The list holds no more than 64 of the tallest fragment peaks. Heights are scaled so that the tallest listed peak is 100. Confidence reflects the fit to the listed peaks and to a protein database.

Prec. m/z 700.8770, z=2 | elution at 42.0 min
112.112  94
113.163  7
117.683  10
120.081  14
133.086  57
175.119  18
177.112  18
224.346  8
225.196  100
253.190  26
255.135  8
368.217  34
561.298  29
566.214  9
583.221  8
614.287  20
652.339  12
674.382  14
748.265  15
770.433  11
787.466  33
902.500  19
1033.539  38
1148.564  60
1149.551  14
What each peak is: 175.119: y1; 561.298: y5; 674.382: y6; 787.466: y7; 902.500: y8; 1033.539: y9; 1148.564: y10; 253.190: b2; 368.217: b3; 614.287: b5; 770.433: y7-NH3; 112.112: a1; 225.196: a2
Candidates:
1. [Delta:H(2)C(2)]-LLDMDLLGEISR (0.80)
Precursor neutral mass: 1399.739 Da

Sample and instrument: Taxon: Plasmodium falciparum 3D7. Sample conditions: material: asexual blood-stage parasites (saponin-isolated); genotype: PfCullin-2-cDDHA knock-in (HA-tagged); treatment: bait PfCullin-2-HA; extract: anti-HA immunoprecipitate. Proteins were subjected to digestion with trypsin. Note that the data were acquired on Q Exactive HF with HCD fragmentation.